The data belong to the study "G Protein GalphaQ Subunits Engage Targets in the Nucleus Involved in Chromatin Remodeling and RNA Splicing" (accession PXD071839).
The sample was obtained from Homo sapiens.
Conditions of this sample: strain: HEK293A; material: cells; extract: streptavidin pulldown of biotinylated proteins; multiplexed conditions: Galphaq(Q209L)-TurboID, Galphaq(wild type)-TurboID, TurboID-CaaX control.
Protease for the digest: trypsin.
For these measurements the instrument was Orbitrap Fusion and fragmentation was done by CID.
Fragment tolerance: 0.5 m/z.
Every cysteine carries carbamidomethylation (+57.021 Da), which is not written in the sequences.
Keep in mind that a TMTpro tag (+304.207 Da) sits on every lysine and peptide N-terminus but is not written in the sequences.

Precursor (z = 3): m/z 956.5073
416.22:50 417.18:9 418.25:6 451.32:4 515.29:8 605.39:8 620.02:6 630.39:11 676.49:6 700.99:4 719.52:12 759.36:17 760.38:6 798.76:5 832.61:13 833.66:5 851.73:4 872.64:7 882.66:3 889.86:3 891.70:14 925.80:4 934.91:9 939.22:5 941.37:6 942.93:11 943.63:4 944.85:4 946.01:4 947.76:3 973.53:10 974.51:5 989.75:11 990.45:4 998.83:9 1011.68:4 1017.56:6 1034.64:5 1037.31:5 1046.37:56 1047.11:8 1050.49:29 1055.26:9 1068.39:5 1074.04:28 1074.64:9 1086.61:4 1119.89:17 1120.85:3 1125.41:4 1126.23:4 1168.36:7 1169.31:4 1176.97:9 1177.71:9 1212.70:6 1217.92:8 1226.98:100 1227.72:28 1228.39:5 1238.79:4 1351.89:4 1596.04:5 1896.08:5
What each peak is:
416.22,y4
417.18,y4 isotope
515.29,y5
630.39,y6
719.52,b4
759.36,y7
760.38,y7 isotope
832.61,b5
833.66,b5 isotope
882.66,b13-H2O(2+)
891.70,b13(2+)
939.22,b14-H2O(2+)
973.53,y9
974.51,y9 isotope
989.75,b15-H2O(2+)
998.83,b15(2+)
1017.56,b7-NH3
1034.64,b7
1046.37,b16-H2O(2+)
1055.26,b16(2+)
1074.64,b8-NH3
1086.61,y10
1119.89,b17(2+)
1176.97,b18(2+)
1226.98,b19(2+)
1238.79,b9
1351.89,b10
Putative IDs: {"LTTVLN[+0.9840]SGFLDEWLTLEDVPSGR": "fairly confident, 95%"}
Elemental formula: C123[13C]7H204N28[15N]2O42
Precursor error: +2.6 ppm
Explained intensity: 60%
Cleavages seen: 12 of 22
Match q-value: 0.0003
Protein match: Extended synaptotagmin-1 (ESYT1, Q9BSJ8)
Residues: 738-760
Taxon: Homo sapiens
Precursor neutral mass: 2866.500 Da
Residues the ladder does not order: L1-V4, N6-S7, G8-F9, D11-W13, P20-R23